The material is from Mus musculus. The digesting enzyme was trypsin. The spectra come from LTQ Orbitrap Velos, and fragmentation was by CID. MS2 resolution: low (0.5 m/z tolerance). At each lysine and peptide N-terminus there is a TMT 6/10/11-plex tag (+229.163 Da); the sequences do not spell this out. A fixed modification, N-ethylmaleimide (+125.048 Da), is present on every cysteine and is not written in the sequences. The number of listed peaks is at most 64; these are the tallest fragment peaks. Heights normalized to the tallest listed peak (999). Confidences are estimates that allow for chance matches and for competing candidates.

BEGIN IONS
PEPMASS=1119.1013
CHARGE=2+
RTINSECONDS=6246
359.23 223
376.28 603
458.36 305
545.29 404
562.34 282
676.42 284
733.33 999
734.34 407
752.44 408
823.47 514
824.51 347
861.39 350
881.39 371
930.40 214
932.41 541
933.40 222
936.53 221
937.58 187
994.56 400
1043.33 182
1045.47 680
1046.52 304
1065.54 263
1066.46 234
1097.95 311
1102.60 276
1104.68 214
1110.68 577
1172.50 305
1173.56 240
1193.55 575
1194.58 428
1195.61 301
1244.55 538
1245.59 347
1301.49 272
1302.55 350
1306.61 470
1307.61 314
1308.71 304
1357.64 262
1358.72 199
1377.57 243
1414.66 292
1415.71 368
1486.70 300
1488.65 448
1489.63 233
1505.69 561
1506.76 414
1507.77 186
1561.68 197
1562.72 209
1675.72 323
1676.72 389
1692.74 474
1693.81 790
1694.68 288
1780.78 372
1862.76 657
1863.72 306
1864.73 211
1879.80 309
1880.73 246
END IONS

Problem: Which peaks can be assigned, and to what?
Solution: 359.23: b1 | 376.28: y1 | 458.36: b2 | 545.29: b3 | 562.34: y2 | 676.42: y3 | 823.47: y4 | 824.51: y4 M+1 | 930.40: b7 | 936.53: y5 | 1065.54: y6 | 1172.50: b9 | 1173.56: b9 M+1 | 1194.58: y7 | 1195.61: y7 M+1 | 1301.49: b10 | 1414.66: b11 | 1561.68: b12 | 1562.72: b12 M+1 | 1675.72: b13 | 1676.72: b13 M+1 | 1692.74: y12

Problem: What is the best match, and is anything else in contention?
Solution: EVSPSSNLEEIFNWK
Conf.: 0.99

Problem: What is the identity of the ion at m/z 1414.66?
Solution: Peak at m/z 1414.66, assigned b11: the first 11 residues (EVSPSSNLEEI), charge 1+.